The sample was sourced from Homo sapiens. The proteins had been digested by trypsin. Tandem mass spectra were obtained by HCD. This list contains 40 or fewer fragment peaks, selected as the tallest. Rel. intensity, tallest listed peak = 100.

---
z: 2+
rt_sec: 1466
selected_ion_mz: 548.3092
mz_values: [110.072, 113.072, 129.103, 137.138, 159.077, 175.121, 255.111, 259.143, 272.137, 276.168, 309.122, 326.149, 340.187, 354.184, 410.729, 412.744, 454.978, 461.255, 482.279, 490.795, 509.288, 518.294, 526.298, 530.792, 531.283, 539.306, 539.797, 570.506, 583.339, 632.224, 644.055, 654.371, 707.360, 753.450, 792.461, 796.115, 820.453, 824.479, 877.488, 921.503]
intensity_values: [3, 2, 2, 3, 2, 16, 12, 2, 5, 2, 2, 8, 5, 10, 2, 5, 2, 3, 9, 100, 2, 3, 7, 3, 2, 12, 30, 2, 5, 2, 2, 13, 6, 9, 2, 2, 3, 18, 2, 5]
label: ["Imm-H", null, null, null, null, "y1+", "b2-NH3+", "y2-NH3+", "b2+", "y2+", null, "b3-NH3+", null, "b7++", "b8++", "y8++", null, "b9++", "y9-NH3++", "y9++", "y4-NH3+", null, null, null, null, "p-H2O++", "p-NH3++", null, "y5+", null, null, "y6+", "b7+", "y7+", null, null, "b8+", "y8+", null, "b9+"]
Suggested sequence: DRAVAGHLTR - 99%
PTMs: none
Formula: C45H78N18O14
Theoretical neutral mass: 1094.5945 Da
Mass error: +8.5 ppm
Share of listed intensity explained: 86%
Backbone bonds with an ion: 8 of 9
Precursor neutral mass: 1094.604 Da
Order not fixed by the main ion series: G6-H7